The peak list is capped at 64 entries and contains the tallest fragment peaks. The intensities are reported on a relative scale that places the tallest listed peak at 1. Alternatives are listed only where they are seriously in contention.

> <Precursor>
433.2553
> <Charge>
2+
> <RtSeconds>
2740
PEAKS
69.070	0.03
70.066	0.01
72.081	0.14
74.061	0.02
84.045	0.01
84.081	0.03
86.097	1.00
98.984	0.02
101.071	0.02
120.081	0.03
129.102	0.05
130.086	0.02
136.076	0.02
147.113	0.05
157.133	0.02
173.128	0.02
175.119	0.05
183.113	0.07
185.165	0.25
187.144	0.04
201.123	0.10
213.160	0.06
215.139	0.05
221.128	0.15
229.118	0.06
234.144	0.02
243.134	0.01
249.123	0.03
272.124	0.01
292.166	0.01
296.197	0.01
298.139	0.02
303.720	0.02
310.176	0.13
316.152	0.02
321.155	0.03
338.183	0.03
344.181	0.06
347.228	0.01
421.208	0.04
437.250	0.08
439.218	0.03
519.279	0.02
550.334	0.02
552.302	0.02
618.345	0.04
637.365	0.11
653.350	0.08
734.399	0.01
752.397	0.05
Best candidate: IVTLEYK
Reliability: 0.99
Also possible: none close
Mods: none
Chemical formula: C41H68N8O12
Theoretical neutral mass: 864.4957 Da
Precursor mass error: +0.4 ppm
Explained intensity: 72%
Bond coverage: 5 of 6
Neutral mass: 864.496 Da
Residues the ladder does not order: I1-V2
Peak identities: 72.081 imm V, 74.061 imm T, 84.045 imm E-H2O, 84.081 imm K-NH3, 86.097 imm L/I, 129.102 y1-H2O, 130.086 y1-NH3, 136.076 imm Y, 147.113 y1, 173.128 int(VT-CO), 183.113 int(VT-H2O), 185.165 a2, 187.144 int(TL-CO), 201.123 int(VT), 213.160 b2, 215.139 int(TL), 243.134 int(LE), 292.166 y2-H2O, 296.197 b3-H2O, 310.176 y2, 344.181 int(TLE), 421.208 y3-H2O, 439.218 y3, 552.302 y4, 653.350 y5

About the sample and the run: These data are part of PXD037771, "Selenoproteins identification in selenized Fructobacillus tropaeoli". Species sampled: Fructobacillus tropaeoli. The protease here was trypsin. Instrument used: Q Exactive HF. Fragmentation used: HCD.